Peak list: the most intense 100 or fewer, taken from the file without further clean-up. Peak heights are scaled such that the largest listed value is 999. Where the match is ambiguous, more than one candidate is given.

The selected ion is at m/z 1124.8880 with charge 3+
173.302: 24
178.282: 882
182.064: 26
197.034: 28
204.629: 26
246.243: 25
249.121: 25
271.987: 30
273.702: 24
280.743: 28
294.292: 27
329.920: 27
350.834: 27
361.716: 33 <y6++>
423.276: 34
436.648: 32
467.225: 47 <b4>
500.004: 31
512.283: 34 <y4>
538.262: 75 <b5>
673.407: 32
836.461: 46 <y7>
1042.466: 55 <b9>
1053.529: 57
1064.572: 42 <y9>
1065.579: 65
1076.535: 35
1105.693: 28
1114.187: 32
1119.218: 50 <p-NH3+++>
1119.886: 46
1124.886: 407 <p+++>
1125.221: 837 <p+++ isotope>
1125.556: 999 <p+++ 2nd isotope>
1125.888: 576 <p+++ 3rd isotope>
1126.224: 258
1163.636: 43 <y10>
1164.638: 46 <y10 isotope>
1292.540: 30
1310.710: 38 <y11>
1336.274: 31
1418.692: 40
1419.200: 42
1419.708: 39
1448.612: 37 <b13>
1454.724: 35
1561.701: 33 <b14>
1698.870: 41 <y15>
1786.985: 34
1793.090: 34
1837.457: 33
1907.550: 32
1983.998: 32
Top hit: ESHLAMEMLYDAGIITSAEFVEVNPILDHK - good
PTMs: none
Chemical formula: C150H234N36O48S2
Calculated monoisotopic mass: 3371.6418 Da
Explained intensity: 61%
Cleavages seen: 12 of 29
Protein match: Arginase (rocF, P39138)
Protein positions: 247-276

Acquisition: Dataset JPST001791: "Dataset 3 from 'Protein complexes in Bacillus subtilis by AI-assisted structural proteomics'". Sample: Bacillus subtilis subsp. subtilis str. 168. Sample details: strain: 168; material: cells, soluble proteome; treatment: in-cell crosslinking with DSSO; extract: crosslinked peptides enriched by cation exchange and size exclusion chromatography. Proteins were digested with trypsin. Tandem mass spectra were obtained on Orbitrap Fusion Lumos.